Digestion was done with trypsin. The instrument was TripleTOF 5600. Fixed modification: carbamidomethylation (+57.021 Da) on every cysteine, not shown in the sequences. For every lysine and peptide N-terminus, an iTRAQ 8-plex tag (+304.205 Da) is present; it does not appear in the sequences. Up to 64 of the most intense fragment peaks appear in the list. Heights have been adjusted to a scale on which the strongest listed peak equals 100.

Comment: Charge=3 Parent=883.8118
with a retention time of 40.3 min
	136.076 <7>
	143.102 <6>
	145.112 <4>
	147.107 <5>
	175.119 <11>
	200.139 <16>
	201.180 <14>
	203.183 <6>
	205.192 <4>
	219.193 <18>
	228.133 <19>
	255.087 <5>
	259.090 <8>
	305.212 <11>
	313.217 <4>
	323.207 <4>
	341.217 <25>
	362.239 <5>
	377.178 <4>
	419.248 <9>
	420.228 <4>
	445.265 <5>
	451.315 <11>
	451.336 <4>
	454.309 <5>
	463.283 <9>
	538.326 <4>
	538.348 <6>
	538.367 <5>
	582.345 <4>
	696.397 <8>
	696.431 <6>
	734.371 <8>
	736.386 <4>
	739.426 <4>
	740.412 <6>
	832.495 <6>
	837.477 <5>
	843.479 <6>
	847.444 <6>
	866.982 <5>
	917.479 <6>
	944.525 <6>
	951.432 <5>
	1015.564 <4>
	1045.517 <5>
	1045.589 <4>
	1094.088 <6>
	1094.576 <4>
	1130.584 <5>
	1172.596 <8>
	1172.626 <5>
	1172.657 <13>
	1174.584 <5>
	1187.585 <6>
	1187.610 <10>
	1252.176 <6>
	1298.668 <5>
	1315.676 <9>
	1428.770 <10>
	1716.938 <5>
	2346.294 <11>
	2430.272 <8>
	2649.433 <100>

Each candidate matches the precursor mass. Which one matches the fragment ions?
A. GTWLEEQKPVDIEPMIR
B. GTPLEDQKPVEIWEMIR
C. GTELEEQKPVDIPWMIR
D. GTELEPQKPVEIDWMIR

Candidate B, GTPLEDQKPVEIWEMIR. Count of matched b and y ions: 6 for A, 12 for B, 5 for C and 5 for D.

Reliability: very strong
Assignments: 175.119: y1 | 305.212: cleaved tag | 362.239: b1 | 419.248: y3 | 445.265: b2-H2O | 463.283: b2 | 734.371: y5 | 739.426: b8^2 | 837.477: b10^2 | 847.444: y6 | 866.982: y11^2 | 917.479: b6 | 1094.088: y15^2 | 1172.626: y9